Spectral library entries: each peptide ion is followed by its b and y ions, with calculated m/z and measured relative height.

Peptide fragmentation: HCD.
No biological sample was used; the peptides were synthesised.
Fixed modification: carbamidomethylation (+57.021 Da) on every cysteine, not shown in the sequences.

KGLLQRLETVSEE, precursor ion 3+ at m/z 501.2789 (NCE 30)
148.060	100 "y1"
186.124	2 "b2"
277.103	7 "y2"
364.135	5 "y3"
412.292	3 "b4"
469.793	14 "b8(2+)"
520.317	39 "b9(2+)"
569.851	60 "b10(2+)"
613.367	63 "b11(2+)"
677.888	68 "b12(2+)"
809.536	2 "b7"
938.578	3 "b8"
1039.626	4 "b9"
1225.726	1 "b11"

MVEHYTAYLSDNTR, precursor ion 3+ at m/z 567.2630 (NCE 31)
175.119	4 "y1"
231.116	2 "b2"
253.122	1 "y4(2+)"
276.167	3 "y2"
296.638	2 "y5(2+)"
353.180	2 "y6(2+)"
360.159	1 "b3"
381.168	1 "b6(2+)"
390.210	21 "y3"
416.687	1 "b7(2+)"
434.712	1 "y7(2+)"
497.218	5 "b4"
498.218	2 "b8(2+)"
505.237	19 "y4"
592.269	100 "y5"
598.276	1 "b10(2+)"
660.281	7 "b5"
670.815	1 "y11(2+)"
705.353	30 "y6"
735.336	1 "y12(2+)"
761.329	5 "b6"
763.335	1 "b13(2+)"
784.871	1 "y13(2+)"
832.366	21 "b7"
868.416	7 "y7"
939.453	2 "y8"
995.429	15 "b8"
1040.501	2 "y9"
1108.513	1 "b9"
1203.564	1 "y10"

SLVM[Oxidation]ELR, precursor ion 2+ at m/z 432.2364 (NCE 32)
175.119	22 "y1"
201.123	77 "b2"
282.644	3 "y4(2+)"
288.203	46 "y2"
332.178	22 "y5(2+)"
388.720	2 "y6(2+)"
417.246	35 "y3"
447.227	1 "b4"
564.281	99 "y4"
663.349	100 "y5"
776.433	2 "y6"

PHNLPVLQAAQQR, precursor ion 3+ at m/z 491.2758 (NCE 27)
175.119	6 "y1"
216.122	1 "y3(2+)"
231.627	1 "b4(2+)"
235.119	9 "b2"
251.640	3 "y4(2+)"
280.153	28 "b5(2+)"
287.159	1 "y5(2+)"
303.178	9 "y2"
329.687	9 "b6(2+)"
349.162	6 "b3"
351.188	5 "y6(2+)"
386.229	13 "b7(2+)"
407.730	5 "y7(2+)"
431.236	22 "y3"
450.259	15 "b8(2+)"
462.246	47 "b4"
485.777	6 "b9(2+)"
502.273	53 "y4"
505.791	1 "y9(2+)"
559.299	9 "b5"
573.310	100 "y5"
658.367	96 "b6"
701.369	67 "y6"
771.451	26 "b7"
814.453	16 "y7"
899.510	5 "b8"
913.521	1 "y8"
970.547	3 "b9"
1041.584	1 "b10"

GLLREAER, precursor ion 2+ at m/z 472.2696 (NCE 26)
171.113	11 "b2"
175.119	100 "y1"
284.197	3 "b3"
330.675	3 "y5(2+)"
375.199	20 "y3"
387.217	5 "y6(2+)"
440.298	7 "b4"
504.241	21 "y4"
569.341	13 "b5"
640.378	10 "b6"
769.420	68 "b7"

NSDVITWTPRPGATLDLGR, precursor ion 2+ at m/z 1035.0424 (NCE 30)
175.119	13 "y1"
202.082	9 "b2"
232.140	2 "y2"
317.109	12 "b3"
345.224	100 "y3"
416.178	17 "b4"
460.251	1 "y4"
529.262	5 "b5"
576.828	6 "y11(2+)"
627.352	1 "y12(2+)"
630.309	2 "b6"
720.391	2 "y13(2+)"
770.915	4 "y14(2+)"
827.457	2 "y15(2+)"
876.991	43 "y16(2+)"
899.495	12 "y9"
934.505	4 "y17(2+)"
978.021	1 "y18(2+)"
1170.590	5 "b10"
1724.860	16 "b16"

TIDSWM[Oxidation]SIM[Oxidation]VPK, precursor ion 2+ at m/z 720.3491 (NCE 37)
147.113	20 "y1"
215.139	39 "b2"
244.166	100 "y2"
330.166	17 "b3"
343.234	14 "y3"
417.198	5 "b4"
490.269	20 "y4"
603.353	5 "y5"
690.385	16 "y6"
837.421	14 "y7"
1023.500	3 "y8"
1110.532	3 "y9"
1225.559	3 "y10"

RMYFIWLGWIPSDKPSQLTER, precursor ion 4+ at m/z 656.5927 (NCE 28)
175.119	2 "y1"
419.886	10 "y11(3+)"
449.226	5 "b6(2+)"
457.581	1 "y12(3+)"
479.769	2 "y8(2+)"
505.768	2 "b7(2+)"
534.278	3 "b8(2+)"
537.283	2 "y9(2+)"
576.309	2 "y15(3+)"
580.799	3 "y10(2+)"
598.281	2 "b4"
627.318	3 "b9(2+)"
629.325	100 "y11(2+)"
638.335	2 "y16(3+)"
685.867	13 "y12(2+)"
711.365	16 "b5"
778.907	7 "y13(2+)"
779.407	5 "y19(3+)"
807.418	32 "y14(2+)"
830.437	12 "y7"
863.960	5 "y15(2+)"
897.444	18 "b6"
958.532	2 "y8"
1010.528	5 "b7"
1067.550	12 "b8"
1253.629	8 "b9"
1257.643	4 "y11"
1366.713	2 "b10"

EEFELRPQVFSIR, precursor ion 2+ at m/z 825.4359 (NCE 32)
175.119	43 "y1"
259.092	16 "b2"
288.203	3 "y2"
375.235	3 "y3"
406.161	7 "b3"
501.796	5 "y8(2+)"
515.254	2 "b8(2+)"
522.303	7 "y4"
535.203	9 "b4"
558.338	89 "y9(2+)"
564.788	2 "b9(2+)"
621.372	2 "y5"
622.859	6 "y10(2+)"
638.322	2 "b10(2+)"
648.288	2 "b5"
681.838	2 "b11(2+)"
696.393	87 "y11(2+)"
760.915	50 "y12(2+)"
804.389	25 "b6"
846.483	100 "y7"
1029.500	3 "b8"
1128.568	8 "b9"
1275.637	9 "b10"
1362.669	10 "b11"
1475.753	13 "b12"

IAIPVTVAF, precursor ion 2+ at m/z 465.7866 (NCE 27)
166.086	100 "y1"
185.128	18 "b2"
237.123	56 "y2"
494.334	5 "b5"
595.381	27 "b6"
633.361	7 "y6"
694.450	15 "b7"

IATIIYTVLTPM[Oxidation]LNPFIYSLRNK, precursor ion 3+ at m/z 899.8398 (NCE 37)
185.128	43 "b2"
286.176	65 "b3"
399.260	29 "b4"
617.373	24 "y5"
780.436	39 "y6"
804.932	30 "y13(2+)"
893.520	17 "y7"
1137.641	100 "y9"
1251.684	39 "y10"
1364.769	21 "y11"
1608.857	23 "y13"